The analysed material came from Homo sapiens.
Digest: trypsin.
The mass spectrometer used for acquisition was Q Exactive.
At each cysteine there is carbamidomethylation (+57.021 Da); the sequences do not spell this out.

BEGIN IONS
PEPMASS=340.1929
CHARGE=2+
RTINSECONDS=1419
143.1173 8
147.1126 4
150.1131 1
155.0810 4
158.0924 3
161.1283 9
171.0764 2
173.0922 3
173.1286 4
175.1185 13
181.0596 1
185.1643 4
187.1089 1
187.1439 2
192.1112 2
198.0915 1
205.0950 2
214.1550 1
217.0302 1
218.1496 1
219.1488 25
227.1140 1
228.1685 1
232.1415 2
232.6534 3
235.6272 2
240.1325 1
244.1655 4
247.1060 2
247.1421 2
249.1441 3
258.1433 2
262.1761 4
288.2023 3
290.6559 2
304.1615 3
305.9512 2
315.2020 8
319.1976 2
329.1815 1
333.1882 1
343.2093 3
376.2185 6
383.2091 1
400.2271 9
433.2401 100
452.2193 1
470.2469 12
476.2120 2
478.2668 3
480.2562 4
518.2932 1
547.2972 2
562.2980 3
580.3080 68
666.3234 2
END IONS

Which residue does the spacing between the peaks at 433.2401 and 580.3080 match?
The residue matching the gap of 147.0679 is phenylalanine (F), residue mass 147.0684.

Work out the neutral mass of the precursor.
M = (m/z − 1.00728) × 2 = 678.371 Da.

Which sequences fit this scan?
VFGASAK (99%)

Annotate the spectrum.
147.11 is y1, 205.10 is int(FG), 218.15 is y2, 219.15 is a2, 247.14 is b2, 290.66 is y6 2+, 304.16 is b3, 376.22 is y4, 433.24 is y5, 562.30 is y6-H2O, 580.31 is y6

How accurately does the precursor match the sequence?
The error is +1.7 ppm, given a calculated m/z of 340.1923.

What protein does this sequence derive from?
Glycogenin-1 (GYG1, P46976), residues 203 to 209.

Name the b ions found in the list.
b2 and b3.

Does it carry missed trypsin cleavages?
Missed sites: 0.